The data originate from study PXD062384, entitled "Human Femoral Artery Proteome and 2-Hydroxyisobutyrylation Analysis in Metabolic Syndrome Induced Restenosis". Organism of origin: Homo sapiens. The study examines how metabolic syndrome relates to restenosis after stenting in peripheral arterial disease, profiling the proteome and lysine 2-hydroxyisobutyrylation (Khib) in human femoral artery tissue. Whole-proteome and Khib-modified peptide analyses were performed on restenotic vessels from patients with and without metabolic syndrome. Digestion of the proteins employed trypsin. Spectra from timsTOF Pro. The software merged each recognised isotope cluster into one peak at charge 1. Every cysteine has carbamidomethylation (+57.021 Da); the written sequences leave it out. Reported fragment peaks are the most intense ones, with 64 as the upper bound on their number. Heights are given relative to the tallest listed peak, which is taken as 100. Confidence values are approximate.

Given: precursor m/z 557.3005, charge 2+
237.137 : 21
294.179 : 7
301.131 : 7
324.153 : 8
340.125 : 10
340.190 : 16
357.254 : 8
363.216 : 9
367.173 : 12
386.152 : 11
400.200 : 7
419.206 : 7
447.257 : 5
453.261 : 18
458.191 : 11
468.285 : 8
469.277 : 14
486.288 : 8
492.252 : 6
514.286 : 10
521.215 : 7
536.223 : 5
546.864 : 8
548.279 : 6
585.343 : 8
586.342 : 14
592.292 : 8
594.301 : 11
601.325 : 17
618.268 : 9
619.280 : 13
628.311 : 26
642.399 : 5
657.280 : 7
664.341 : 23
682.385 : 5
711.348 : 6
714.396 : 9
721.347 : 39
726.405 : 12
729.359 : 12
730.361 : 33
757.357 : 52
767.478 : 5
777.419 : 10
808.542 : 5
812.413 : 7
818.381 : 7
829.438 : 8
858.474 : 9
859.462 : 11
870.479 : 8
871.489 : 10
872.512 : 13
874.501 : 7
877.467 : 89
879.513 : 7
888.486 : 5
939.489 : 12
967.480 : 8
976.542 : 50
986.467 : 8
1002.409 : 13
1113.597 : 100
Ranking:
1) HVYLDEPIK (secure)
Formula: C52H80N12O15 | Calculated mass: 1112.5866 Da | Share of listed intensity explained: 49% | Bonds covered: 7 of 8 | Protein: Sarcolemmal membrane-associated protein (SLMAP, Q14BN4) | Position in protein: 21-29 | Protein's organism: Homo sapiens | Stretches of unproven order: P7-I8
Matched peaks: 237.137 b2 | 340.190 internal-EPI | 357.254 y3 | 400.200 b3 | 468.285 y4-H2O | 469.277 y4-NH3 | 486.288 y4 | 601.325 y5 | 628.311 b5 | 714.396 y6 | 729.359 a6 | 757.357 b6 | 859.462 y7-H2O | 877.467 y7 | 967.480 b8 | 976.542 y8 | 1113.597 p